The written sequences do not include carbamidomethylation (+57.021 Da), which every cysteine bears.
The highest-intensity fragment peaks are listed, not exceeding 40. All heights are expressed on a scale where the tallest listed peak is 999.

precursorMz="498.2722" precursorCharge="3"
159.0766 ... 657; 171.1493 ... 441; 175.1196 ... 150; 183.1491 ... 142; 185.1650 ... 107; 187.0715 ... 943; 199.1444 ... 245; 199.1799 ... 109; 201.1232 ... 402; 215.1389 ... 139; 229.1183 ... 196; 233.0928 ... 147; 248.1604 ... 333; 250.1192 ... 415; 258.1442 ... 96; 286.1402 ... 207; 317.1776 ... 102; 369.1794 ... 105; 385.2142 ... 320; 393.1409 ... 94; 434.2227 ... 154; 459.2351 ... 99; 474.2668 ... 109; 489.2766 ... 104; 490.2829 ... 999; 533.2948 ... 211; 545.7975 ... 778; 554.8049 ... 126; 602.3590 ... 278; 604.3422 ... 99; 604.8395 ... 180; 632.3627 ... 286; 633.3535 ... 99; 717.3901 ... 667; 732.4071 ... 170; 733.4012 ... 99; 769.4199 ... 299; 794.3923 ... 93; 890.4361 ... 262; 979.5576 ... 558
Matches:
1. GEVVEPLHVVGETK - 99%
Chemical formula: C66H109N17O22
Theoretical neutral mass: 1491.7933 Da
Precursor mass error: +1.0 ppm
Organism: Aquifex aeolicus
Order not shown by the fragments: G1-E2, P6-L7, G11-E12, T13-K14
Assigned peaks: a(2) 159.0766, int(VV-CO) 171.1493, b(2) 187.0715, int(VV) 199.1444, int(EV-CO) 201.1232, int(EV) 229.1183, y(2) 248.1604, a(3) 258.1442, b(3) 286.1402, y(4) 434.2227, y(9)++ 490.2829, y(5) 533.2948, y(10)-H2O++ 545.7975, y(10)++ 554.8049, y(11)++ 604.3422, y(6) 632.3627, y(7) 769.4199, y(9) 979.5576

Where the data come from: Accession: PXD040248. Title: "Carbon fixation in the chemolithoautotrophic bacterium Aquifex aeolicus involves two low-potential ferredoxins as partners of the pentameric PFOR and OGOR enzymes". The sample derives from Aquifex aeolicus. Sample conditions: strain: VF5; material: cells; medium: SME mineral medium with thiosulfate under H2/CO2; time: late exponential phase; extract: total protein extract (5% SDS), S-Trap digestion. Protease for the digest: trypsin. MS/MS on Q Exactive, fragmentation by HCD.